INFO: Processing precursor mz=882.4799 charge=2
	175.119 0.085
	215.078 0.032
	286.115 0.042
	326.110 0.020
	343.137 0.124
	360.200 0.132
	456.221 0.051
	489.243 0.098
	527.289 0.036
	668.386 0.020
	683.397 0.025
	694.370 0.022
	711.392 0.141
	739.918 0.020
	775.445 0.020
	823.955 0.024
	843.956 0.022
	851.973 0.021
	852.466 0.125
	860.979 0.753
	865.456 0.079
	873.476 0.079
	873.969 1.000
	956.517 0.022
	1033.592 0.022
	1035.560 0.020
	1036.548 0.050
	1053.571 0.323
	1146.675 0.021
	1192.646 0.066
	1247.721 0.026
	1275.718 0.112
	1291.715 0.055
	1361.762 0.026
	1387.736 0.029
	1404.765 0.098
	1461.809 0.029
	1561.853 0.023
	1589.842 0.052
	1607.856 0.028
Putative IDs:
1. [+42.0106]-GN[+0.9840]AGLVRPPKLEEGQR: 0.90
Precursor mass error: +7.2 ppm
Matched intensity: 72%
Bond coverage: 12 of 15
Observed mass: 1762.945 Da
Explained peaks:
175.119	y1
286.115	b3
326.110	b4-NH3
343.137	b4
360.200	y3
456.221	b5
489.243	y4
527.289	y9++
683.397	a7
694.370	b7-NH3
711.392	b7
739.918	y13++
775.445	y14++
823.955	y15-H2O++
873.476	p-H2O++
873.969	p-NH3++
956.517	y8
1033.592	b10
1035.560	y9-H2O
1036.548	y9-NH3
1053.571	y9
1146.675	b11
1192.646	y10-NH3
1247.721	a12
1275.718	b12
1291.715	y11-NH3
1387.736	b13-NH3
1404.765	b13
1461.809	b14
1561.853	a15
1589.842	b15

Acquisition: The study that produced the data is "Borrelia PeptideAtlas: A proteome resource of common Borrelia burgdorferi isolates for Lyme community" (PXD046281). The material is from Borreliella burgdorferi.